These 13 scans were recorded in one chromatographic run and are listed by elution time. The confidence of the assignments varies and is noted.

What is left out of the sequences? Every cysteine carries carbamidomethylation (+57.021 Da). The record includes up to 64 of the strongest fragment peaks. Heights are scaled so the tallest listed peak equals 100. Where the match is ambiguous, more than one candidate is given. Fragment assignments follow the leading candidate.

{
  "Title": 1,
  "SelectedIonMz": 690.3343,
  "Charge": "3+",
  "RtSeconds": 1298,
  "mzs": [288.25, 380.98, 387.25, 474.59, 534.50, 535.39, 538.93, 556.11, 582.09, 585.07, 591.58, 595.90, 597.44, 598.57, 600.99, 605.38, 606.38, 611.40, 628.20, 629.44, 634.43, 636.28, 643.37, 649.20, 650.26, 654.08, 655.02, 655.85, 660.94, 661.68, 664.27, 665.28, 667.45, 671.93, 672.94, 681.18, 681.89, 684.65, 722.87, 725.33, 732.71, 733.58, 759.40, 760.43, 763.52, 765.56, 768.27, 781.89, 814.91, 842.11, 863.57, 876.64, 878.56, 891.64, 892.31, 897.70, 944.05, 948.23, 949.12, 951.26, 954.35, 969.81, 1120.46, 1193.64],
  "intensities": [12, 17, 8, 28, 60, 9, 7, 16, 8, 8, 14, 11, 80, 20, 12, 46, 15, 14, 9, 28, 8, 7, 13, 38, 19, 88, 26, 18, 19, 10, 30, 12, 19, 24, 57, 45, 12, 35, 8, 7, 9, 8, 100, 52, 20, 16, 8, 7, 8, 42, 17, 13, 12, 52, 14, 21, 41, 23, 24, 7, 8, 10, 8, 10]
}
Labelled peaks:
y2: 288.25
y3: 387.25
y4: 534.50
y5: 605.38
y8: 876.64
y9 2+: 474.59
b5: 634.43
b10: 1193.64
b10 2+: 597.44
b14 2+: 768.27
b15 2+: 842.11
b16 2+: 891.64
b17 2+: 948.23
b14-H2O 2+: 759.40
y12 2+ or b11 2+: 654.08
y7 or b6: 763.52
precursor-H2O 3+: 684.65
y4 iso1: 535.39
y5 iso1: 606.38
First choice: IACCEQ(+0.98)MEVALASAFVLR
Confidence: moderate, 80%

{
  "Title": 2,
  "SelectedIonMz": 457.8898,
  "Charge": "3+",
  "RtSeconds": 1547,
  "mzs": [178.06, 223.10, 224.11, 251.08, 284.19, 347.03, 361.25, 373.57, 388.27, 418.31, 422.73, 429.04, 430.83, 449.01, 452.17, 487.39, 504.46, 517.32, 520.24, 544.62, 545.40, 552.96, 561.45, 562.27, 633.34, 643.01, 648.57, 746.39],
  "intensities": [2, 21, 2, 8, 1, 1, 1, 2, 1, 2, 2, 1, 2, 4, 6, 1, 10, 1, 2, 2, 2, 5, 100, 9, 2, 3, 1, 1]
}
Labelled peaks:
y6 2+: 373.57
y8 2+: 504.46
y9 2+: 561.45
y10 2+: 643.01
b2: 251.08
a2: 223.10
precursor-H2O 3+: 452.17
First choice: SYNFDEVVN(+0.98)RK
Confidence: very high, 98%
Modified residues: deamidation on N9; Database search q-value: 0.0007

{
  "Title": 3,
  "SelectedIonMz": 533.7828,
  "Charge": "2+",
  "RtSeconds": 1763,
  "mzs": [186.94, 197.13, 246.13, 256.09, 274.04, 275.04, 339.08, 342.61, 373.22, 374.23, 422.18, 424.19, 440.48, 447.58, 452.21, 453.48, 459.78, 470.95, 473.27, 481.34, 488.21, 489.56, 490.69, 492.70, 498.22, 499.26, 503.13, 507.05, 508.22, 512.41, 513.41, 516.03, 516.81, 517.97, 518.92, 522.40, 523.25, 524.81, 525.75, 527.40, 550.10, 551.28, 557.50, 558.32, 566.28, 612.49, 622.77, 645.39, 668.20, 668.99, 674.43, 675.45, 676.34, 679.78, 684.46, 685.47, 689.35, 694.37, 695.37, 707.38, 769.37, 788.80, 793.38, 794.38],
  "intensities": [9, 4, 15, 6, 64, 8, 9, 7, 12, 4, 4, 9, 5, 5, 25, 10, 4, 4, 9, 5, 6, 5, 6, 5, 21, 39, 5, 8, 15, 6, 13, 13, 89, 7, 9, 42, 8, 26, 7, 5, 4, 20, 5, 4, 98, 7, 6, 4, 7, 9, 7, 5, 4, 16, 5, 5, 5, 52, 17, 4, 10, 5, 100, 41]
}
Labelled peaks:
y4: 522.40
y6: 694.37
y7: 793.38
b2: 274.04
b3: 373.22
b4: 488.21
b2-H2O: 256.09
y2 or a2: 246.13
precursor-H2O 2+: 524.81
b3 iso1: 374.23
y4 iso1: 523.25
y6 iso1: 695.37
y7 iso1: 794.38
First choice: SWVN(+0.98)GYIVK
Confidence: high, 95%
Modified residues: deamidation on N4; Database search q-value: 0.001

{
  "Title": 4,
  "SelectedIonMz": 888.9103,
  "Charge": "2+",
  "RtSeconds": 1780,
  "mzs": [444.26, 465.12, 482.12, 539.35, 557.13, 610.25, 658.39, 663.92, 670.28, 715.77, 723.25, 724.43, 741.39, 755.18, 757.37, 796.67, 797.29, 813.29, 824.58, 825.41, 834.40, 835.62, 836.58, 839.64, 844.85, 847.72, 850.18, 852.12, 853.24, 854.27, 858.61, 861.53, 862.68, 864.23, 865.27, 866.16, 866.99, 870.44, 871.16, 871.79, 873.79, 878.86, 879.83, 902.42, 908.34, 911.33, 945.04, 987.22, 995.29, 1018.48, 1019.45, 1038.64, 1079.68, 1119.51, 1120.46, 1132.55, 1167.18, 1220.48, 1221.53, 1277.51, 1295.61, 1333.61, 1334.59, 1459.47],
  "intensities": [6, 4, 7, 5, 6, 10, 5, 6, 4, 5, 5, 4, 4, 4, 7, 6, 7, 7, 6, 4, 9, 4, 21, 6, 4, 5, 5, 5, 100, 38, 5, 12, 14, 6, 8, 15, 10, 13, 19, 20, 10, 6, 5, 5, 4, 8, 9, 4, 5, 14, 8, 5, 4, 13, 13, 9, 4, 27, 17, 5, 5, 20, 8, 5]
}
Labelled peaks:
y4: 482.12
y6: 610.25
y7: 757.37
y9: 1018.48
y10: 1119.51
y11: 1220.48
y12: 1333.61
y16 2+: 853.24
b5: 444.26
b7: 658.39
b13: 1295.61
y4-NH3: 465.12
b6-H2O: 539.35
b8-H2O: 741.39
b13-H2O: 1277.51
y9 iso1: 1019.45
y11 iso1: 1221.53
y12 iso1: 1334.59
First choice: AGSDIITTCTFGAN(+0.98)GYK
Confidence: high, 95%
Modified residues: deamidation on N14; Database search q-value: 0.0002

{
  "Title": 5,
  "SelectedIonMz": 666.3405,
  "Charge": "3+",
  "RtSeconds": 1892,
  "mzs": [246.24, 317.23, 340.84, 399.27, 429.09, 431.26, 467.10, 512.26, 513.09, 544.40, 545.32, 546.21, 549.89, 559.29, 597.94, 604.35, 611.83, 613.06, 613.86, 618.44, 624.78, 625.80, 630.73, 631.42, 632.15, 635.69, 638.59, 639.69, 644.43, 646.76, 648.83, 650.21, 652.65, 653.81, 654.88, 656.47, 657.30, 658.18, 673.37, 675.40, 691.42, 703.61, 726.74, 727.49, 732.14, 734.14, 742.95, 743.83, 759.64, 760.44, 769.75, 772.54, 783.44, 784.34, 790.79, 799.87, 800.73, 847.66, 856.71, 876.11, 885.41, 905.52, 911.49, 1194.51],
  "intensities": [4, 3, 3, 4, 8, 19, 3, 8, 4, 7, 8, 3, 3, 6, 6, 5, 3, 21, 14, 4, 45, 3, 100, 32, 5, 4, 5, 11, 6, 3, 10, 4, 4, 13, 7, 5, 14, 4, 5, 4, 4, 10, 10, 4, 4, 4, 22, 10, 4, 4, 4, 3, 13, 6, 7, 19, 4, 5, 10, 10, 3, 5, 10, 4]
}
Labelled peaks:
y2: 246.24
y3: 317.23
y4: 431.26
y5: 544.40
y6: 673.37
y12 2+: 742.95
y13 2+: 799.87
y15 2+: 905.52
b4: 399.27
b5: 512.26
b6: 675.40
b10: 1194.51
b12 2+: 726.74
b13 2+: 783.44
b15 2+: 876.11
b16 2+: 911.49
b6-H2O: 657.30
b11-NH3 2+ or b11-H2O 2+: 653.81
b6-H2O iso1: 658.18
First choice: GEVLIYKEDFEELNAAR as its M+1 isotope
Confidence: very high, 99%
Modified residues: none; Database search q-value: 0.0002

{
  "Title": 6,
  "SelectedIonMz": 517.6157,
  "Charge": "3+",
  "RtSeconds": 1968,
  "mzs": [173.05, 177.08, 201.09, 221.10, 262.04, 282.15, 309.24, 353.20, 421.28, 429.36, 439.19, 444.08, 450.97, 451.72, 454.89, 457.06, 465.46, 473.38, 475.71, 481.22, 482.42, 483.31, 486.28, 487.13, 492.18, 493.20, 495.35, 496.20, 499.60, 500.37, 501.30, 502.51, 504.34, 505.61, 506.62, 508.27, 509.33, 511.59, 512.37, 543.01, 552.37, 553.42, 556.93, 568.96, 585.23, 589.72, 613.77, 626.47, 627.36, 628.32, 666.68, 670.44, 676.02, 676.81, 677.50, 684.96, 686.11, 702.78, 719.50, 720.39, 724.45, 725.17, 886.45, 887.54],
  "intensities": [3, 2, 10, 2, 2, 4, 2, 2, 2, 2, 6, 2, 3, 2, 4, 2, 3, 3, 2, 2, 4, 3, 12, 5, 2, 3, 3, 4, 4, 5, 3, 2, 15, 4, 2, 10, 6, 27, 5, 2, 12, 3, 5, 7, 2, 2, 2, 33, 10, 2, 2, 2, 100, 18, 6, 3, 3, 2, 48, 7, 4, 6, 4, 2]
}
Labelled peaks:
y3: 439.19
y4: 552.37
y7 2+: 454.89
y8 2+: 504.34
y9 2+: 568.96
y10 2+: 626.47
y11 2+: 676.02
y12 2+: 719.50
b2: 201.09
b8: 886.45
b9 2+: 500.37
b10 2+: 556.93
y3-H2O: 421.28
b3-H2O: 282.15
a2: 173.05
precursor-H2O 3+: 511.59
y4 iso1: 553.42
b8 iso1: 887.54
First choice: LSVN(+0.98)EVKDILEKY
Confidence: high, 95%
Modified residues: deamidation on N4; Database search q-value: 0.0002

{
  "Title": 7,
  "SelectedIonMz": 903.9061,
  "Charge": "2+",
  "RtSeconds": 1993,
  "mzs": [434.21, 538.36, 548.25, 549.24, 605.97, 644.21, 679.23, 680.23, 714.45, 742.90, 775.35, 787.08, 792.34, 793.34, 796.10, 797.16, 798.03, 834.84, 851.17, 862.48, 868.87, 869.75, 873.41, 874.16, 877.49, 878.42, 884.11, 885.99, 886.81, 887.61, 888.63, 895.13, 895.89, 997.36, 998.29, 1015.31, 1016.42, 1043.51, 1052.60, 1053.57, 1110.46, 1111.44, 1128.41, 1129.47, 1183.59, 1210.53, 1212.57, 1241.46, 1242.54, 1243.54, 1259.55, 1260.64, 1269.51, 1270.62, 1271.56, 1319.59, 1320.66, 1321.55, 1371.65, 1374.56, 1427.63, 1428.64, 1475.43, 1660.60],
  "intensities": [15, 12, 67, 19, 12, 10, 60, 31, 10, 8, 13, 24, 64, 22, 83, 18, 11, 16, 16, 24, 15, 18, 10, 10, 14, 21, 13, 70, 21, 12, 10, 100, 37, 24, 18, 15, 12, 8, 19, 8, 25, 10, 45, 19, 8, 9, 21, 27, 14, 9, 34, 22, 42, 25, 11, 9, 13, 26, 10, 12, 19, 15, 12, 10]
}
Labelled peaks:
y4: 434.21
y5: 548.25
y6: 679.23
y7: 792.34
y9: 1052.60
y10: 1212.57
y11: 1269.51
y13: 1427.63
y13 2+: 714.45
y14 2+: 796.10
b9: 1015.31
b10: 1128.41
b11: 1259.55
b15: 1660.60
y7-NH3: 775.35
b9-H2O: 997.36
b10-H2O: 1110.46
b11-H2O: 1241.46
precursor-H2O 2+: 895.13
y5 iso1: 549.24
y6 iso1: 680.23
y7 iso1: 793.34
b9-H2O iso1: 998.29
b9 iso1: 1016.42
y9 iso1: 1053.57
b10 iso1: 1129.47
b11-H2O iso1: 1242.54
b11 iso1: 1260.64
y11 iso1: 1270.62
y13 iso1: 1428.64
First choice: N(+0.98)TYGTGCFLLMNTGEK
Confidence: high, 95%
Modified residues: deamidation on N1; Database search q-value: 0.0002

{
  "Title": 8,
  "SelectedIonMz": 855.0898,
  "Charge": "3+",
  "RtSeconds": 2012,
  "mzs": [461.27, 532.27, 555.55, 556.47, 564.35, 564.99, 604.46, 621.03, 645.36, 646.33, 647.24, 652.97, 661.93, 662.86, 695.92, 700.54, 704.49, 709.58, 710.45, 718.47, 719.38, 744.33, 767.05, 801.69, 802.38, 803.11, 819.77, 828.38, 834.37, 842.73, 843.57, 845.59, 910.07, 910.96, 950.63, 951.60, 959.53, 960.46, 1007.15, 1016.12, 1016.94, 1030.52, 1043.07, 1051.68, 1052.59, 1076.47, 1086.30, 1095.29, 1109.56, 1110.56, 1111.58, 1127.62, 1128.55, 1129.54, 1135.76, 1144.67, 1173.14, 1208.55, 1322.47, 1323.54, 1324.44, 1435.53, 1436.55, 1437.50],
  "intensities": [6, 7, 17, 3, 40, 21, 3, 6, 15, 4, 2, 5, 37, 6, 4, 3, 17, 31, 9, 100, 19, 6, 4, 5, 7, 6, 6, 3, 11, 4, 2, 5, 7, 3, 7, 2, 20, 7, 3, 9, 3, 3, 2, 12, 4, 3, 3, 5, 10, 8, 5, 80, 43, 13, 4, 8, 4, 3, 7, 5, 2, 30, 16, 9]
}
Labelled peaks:
y5: 461.27
y6: 532.27
y7: 645.36
y9: 845.59
y10: 959.53
y11: 1030.52
y12: 1127.62
y12 2+: 564.35
y13 2+: 621.03
b9: 1076.47
b11: 1322.47
b11 2+: 661.93
b12: 1435.53
b12 2+: 718.47
b13 2+: 767.05
b14 2+: 802.38
b16 2+: 910.07
b18 2+: 1016.12
b19 2+: 1051.68
b21 2+: 1144.67
b22 2+: 1173.14
b23 2+: 1208.55
y12-H2O: 1109.56
y7 iso1: 646.33
y10 iso1: 960.46
y12-H2O iso1: 1110.56
y12 iso1: 1128.55
b11 iso1: 1323.54
b12 iso1: 1436.55
First choice: RSPENTDEFMDIPANTVIASVGAK as its M+1 isotope
Confidence: very high, 99%
Modified residues: none; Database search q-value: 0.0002

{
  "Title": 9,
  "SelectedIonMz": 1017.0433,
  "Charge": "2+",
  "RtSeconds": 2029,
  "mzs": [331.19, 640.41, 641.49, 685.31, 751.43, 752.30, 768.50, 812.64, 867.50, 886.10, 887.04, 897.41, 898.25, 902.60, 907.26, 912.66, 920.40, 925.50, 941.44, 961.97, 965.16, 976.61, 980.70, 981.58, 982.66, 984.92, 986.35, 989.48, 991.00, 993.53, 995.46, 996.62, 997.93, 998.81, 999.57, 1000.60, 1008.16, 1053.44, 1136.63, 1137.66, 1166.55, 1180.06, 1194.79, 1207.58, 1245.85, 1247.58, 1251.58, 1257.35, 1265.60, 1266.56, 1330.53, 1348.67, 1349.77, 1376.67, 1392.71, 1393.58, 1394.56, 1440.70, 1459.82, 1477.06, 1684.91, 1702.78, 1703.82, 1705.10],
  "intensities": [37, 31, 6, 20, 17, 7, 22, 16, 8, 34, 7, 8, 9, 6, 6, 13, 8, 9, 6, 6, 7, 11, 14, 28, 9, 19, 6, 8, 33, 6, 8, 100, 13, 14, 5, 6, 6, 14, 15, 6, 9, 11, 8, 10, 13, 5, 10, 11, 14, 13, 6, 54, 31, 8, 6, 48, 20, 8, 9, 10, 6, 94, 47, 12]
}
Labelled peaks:
y3: 331.19
y6: 640.41
y7: 768.50
y8: 867.50
y9: 980.70
y11: 1136.63
y12: 1251.58
y13: 1348.67
y14: 1477.06
y15 2+: 812.64
y16 2+: 886.10
b5: 685.31
b7: 897.41
b9: 1053.44
b10: 1166.55
b11: 1265.60
b12: 1393.58
b15: 1702.78
y7-NH3: 751.43
y14-NH3: 1459.82
b11-H2O: 1247.58
b12-NH3: 1376.67
b15-H2O: 1684.91
precursor-H2O 2+: 1008.16
y6 iso1: 641.49
y7-NH3 iso1: 752.30
y11 iso1: 1137.66
b11 iso1: 1266.56
y13 iso1: 1349.77
b12 iso1: 1394.56
b15 iso1: 1703.82
First choice: YVFM(+15.99)QPN(+0.98)GVLVQPLVPSK
Confidence: very high, 98%
Modified residues: oxidation on M4 and deamidation on N7; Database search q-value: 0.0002

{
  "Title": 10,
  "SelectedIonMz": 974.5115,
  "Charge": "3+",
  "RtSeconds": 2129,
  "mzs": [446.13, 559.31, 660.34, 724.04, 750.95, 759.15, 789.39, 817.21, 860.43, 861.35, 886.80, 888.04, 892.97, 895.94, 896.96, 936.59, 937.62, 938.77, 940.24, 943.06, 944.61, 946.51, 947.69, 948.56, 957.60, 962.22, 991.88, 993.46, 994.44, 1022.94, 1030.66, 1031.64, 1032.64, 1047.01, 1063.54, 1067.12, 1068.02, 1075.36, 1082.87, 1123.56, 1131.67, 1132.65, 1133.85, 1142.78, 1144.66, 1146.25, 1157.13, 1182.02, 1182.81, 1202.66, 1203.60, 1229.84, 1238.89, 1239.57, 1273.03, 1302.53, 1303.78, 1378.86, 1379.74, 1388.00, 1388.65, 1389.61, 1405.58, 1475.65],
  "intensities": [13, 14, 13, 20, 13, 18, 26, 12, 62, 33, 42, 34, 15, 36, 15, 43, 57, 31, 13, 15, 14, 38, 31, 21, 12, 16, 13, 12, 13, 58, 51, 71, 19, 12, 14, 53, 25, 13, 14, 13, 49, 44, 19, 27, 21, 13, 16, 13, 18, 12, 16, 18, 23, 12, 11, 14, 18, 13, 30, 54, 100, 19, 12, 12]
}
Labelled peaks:
y5: 559.31
y6: 660.34
y7: 789.39
y10: 1030.66
y11: 1131.67
y12: 1202.66
y15: 1475.65
y20 2+: 993.46
b9: 936.59
b14 2+: 724.04
b16 2+: 817.21
b18 2+: 895.94
b19 2+: 946.51
b21 2+: 1031.64
b22 2+: 1067.12
b24 2+: 1182.02
b25 2+: 1238.89
b28 2+: 1388.65
b19-H2O 2+: 937.62
b25-H2O 2+: 1229.84
y8 or b17 2+: 860.43
y11 iso1: 1132.65
First choice: NAVRPGEVLPN(+0.98)GQIADSATGIAETLEAVK
Confidence: moderate, 65%
Alternatives: NAVRPGEVLPNGQ(+0.98)IADSATGIAETLEAVK (very low, 20%); N(+0.98)AVRPGEVLPNGQIADSATGIAETLEAVK (very low, 15%)
The fragments leave the site open.

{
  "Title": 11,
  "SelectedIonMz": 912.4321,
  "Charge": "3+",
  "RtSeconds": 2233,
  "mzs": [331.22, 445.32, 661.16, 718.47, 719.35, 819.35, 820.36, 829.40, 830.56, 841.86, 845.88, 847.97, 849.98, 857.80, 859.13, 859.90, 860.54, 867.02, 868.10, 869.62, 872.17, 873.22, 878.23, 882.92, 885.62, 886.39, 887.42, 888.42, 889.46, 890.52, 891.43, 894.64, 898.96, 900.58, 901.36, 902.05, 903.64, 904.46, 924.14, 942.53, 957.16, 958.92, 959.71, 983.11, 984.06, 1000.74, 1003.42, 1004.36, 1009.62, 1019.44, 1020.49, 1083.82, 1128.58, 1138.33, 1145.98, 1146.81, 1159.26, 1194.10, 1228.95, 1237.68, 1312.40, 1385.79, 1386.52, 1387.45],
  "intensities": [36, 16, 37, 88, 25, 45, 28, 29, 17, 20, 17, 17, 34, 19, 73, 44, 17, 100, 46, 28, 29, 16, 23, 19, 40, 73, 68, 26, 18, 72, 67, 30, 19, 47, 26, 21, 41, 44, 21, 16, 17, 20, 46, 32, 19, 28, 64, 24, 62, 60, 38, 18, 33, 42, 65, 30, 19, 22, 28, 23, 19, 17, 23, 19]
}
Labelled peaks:
y3: 331.22
y4: 445.32
y6: 661.16
y7: 718.47
y8: 819.35
y9: 890.52
y10: 1003.42
y17 2+: 859.13
y24 2+: 1237.68
b8: 904.46
b9: 1019.44
b16 2+: 867.02
b18 2+: 958.92
b19 2+: 1009.62
b22 2+: 1145.98
y19-H2O 2+: 957.16
b8-H2O: 886.39
b19-H2O 2+: 1000.74
y23 2+ or b23-H2O 2+: 1194.10
y7 iso1: 719.35
y8 iso1: 820.36
y10 iso1: 1004.36
b9 iso1: 1020.49
First choice: NFSIDDLVDPTACANVLATGN(+0.98)TNPSK
Confidence: moderate, 75%
Alternatives: NFSIDDLVDPTACANVLATGNTN(+0.98)PSK (very low, 10%)
The fragments leave the site open.

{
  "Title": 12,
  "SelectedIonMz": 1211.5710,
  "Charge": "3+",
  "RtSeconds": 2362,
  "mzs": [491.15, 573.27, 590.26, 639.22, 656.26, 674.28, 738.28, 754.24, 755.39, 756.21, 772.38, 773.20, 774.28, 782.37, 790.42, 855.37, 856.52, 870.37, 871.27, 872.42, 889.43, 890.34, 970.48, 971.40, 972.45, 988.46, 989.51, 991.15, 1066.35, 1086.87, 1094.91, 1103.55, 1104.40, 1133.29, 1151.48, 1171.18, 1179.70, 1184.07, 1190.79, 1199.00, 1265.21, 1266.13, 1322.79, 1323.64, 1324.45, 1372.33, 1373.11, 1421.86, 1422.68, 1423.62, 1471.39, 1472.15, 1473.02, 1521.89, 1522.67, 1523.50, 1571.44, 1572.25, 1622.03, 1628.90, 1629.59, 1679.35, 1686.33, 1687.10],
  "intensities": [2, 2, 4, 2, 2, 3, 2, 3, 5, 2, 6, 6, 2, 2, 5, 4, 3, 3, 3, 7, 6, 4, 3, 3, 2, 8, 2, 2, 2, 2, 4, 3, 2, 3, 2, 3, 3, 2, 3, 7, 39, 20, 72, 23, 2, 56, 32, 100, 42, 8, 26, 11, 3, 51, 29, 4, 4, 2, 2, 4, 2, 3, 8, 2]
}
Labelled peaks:
y8: 870.37
y22 2+: 1265.21
y23 2+: 1322.79
y24 2+: 1372.33
y25 2+: 1421.86
y26 2+: 1471.39
y27 2+: 1521.89
y28 2+: 1571.44
y29 2+: 1628.90
b4: 491.15
b5: 590.26
b7: 790.42
b8: 889.43
b9: 988.46
b10: 1103.55
b6-NH3: 674.28
b7-H2O: 772.38
b8-NH3: 872.42
b9-H2O: 970.48
b9-NH3: 971.40
b9-NH3 iso1: 972.45
b9 iso1: 989.51
b10 iso1: 1104.40
First choice: NFNDVTVVVDPEDYDVVLNELEKDGATSYDTR as its M+1 isotope
Confidence: high, 90%
Modified residues: none; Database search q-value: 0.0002

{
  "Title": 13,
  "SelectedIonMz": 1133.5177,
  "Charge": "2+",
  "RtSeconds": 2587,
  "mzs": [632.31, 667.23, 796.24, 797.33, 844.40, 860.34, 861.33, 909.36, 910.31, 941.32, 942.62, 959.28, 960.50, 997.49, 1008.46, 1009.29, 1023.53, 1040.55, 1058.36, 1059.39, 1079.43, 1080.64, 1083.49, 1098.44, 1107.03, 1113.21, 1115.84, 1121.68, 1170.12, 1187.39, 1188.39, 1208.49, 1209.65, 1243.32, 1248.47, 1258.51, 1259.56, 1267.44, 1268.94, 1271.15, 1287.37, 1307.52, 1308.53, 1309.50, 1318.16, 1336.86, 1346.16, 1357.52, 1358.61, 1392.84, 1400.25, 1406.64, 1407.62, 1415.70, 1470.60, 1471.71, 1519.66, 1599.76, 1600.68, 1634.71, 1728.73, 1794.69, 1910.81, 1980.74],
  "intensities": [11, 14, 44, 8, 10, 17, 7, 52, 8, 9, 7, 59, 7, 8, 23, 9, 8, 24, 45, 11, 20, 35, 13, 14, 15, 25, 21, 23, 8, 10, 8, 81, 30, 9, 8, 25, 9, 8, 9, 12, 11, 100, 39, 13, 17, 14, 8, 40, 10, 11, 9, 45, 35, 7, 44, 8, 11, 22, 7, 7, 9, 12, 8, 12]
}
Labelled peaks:
y5: 667.23
y6: 796.24
y7: 909.36
y8: 1008.46
y9: 1079.43
y10: 1208.49
y11: 1307.52
y12: 1406.64
y13: 1519.66
y14: 1634.71
y15: 1794.69
y17: 1980.74
b6: 632.31
b8: 860.34
b9: 959.28
b10: 1058.36
b11: 1187.39
b12: 1258.51
b13: 1357.52
b14: 1470.60
b15: 1599.76
b16: 1728.73
b9-H2O: 941.32
y18 2+ or b10-H2O: 1040.55
y6 iso1: 797.33
b8 iso1: 861.33
y7 iso1: 910.31
y8 iso1: 1009.29
b10 iso1: 1059.39
b11 iso1: 1188.39
y10 iso1: 1209.65
b12 iso1: 1259.56
y11 iso1: 1308.53
b13 iso1: 1358.61
y12 iso1: 1407.62
b14 iso1: 1471.71
b15 iso1: 1600.68
First choice: DAVADCDLVVEAVLEQ(+0.98)MEMK
Confidence: high, 95%
Modified residues: deamidation on Q16; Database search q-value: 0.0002

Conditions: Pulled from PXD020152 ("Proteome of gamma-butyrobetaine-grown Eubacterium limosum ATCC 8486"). The sample was sourced from Eubacterium limosum. Cells lysed (RIPA, urea/thiourea), TCA precipitated, reduced, alkylated, trypsin digested; online 2D LC (high-pH C18 in 8 fractions, then low-pH C18) on Orbitrap Fusion, data-dependent MS/MS. Sample conditions: strain: ATCC 8486; genome: CP019962.1; material: cells; treatment: gamma-butyrobetaine as growth substrate; dose: 50 mM; medium: defined anaerobic low salt medium. The protease used was trypsin. Acquisition instrument: Orbitrap Fusion. Low-resolution MS/MS; allow 0.5 m/z on fragment masses.